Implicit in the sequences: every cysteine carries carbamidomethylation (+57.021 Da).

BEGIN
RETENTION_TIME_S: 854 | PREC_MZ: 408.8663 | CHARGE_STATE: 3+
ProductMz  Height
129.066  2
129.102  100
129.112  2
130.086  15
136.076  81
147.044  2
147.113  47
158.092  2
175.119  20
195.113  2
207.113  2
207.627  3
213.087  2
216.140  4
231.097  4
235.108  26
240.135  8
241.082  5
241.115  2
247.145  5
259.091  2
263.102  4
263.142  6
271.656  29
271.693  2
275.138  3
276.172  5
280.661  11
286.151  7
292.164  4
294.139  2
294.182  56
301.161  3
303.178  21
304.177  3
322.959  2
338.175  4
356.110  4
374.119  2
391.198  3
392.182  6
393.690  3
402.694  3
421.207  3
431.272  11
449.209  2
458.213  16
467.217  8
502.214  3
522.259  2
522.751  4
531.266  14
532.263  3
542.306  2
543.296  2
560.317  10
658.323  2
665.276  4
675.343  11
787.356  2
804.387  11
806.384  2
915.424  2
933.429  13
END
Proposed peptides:
#1 YKEEDEKQR, probability 0.99
Elemental formula: C51H81N15O20
Theoretical neutral mass: 1223.5782 Da
Explained intensity: 52%
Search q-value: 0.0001
Observed mass: 1223.577 Da
Order not shown by the fragments: none
Labelled peaks: 129.112 = imm R; 136.076 = imm Y; 158.092 = y1-17; 175.119 = y1; 207.627 = y3-17^2+; 216.140 = y3^2+; 231.097 = EE-28 internal; 241.082 = EE-18 internal; 259.091 = EE internal; 271.656 = y4-18^2+; 275.138 = b2-17; 280.661 = y4^2+; 286.151 = y2-17; 292.164 = b2; 303.178 = y2; 338.175 = y5^2+; 356.110 = EED-18 internal; 374.119 = EED internal; 393.690 = y6-18^2+; 402.694 = y6^2+; 421.207 = b3; 431.272 = y3; 458.213 = y7-18^2+; 467.217 = y7^2+; 502.214 = KEED internal; 522.259 = y8-18^2+; 522.751 = y8-17^2+; 531.266 = y8^2+; 542.306 = y4-18; 543.296 = y4-17; 560.317 = y4; 658.323 = y5-17; 665.276 = b5; 675.343 = y5; 787.356 = y6-17; 804.387 = y6; 915.424 = y7-18; 933.429 = y7

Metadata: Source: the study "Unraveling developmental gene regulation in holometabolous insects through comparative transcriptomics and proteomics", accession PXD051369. Sampled organism(s): Bombyx mori. Recorded for this sample: material: whole animal; time: egg, freshly laid (white); stage: egg. Digest: trypsin. The measurements used Orbitrap Exploris 480 as the mass spectrometer and HCD for fragmentation.